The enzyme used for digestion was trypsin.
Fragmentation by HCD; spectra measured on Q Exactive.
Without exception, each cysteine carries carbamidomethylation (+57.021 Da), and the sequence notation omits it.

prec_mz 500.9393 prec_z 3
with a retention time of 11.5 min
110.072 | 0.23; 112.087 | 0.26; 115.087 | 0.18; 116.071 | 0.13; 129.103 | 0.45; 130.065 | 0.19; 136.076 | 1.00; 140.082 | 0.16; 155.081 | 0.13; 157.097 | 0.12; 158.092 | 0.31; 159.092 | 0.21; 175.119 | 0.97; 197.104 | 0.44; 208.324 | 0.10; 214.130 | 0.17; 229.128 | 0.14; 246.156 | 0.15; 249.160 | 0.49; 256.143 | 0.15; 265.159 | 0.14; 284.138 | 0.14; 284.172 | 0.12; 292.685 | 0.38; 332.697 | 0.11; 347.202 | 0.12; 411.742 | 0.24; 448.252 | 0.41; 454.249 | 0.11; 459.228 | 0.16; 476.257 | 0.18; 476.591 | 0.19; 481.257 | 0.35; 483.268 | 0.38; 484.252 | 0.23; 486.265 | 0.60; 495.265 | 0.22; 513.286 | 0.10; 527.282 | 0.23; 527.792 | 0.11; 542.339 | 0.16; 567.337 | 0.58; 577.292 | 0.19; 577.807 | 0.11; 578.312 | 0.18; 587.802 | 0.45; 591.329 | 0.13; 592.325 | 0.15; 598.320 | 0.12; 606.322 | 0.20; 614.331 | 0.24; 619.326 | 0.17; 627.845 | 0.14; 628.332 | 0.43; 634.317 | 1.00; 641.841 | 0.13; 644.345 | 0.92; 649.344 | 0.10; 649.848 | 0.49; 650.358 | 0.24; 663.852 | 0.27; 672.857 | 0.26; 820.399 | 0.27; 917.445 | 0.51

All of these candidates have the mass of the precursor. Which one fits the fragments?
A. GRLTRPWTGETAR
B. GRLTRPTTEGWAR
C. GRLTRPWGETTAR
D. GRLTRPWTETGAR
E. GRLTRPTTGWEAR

C - GRLTRPWGETTAR. b and y ions matched in the spectrum: 15 for A, 11 for B, 17 for C, 12 for D and 11 for E.

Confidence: 0.99
Fragment annotation: imm. R-NH3 (112.087), y1-NH3 (158.092), imm. W (159.092), y1 (175.119), b2-NH3 (197.104), b2 (214.130), y2-NH3 (229.128), y2 (246.156), internal-PW-CO (256.143), internal-PW (284.138), b5-NH3++ (284.172), b5++ (292.685), b6-NH3++ (332.697), y3 (347.202), y4 (448.252), b8-NH3++ (454.249), y8++ (459.228), parent-NH3+++ (495.265), b9++ (527.282), b5-NH3 (567.337), y5 (577.292), b10++ (577.807), y10++ (587.802), b11-H2O++ (619.326), b11++ (628.332), y6 (634.317), y11++ (644.345), b12++ (663.852), y7 (820.399), y8 (917.445)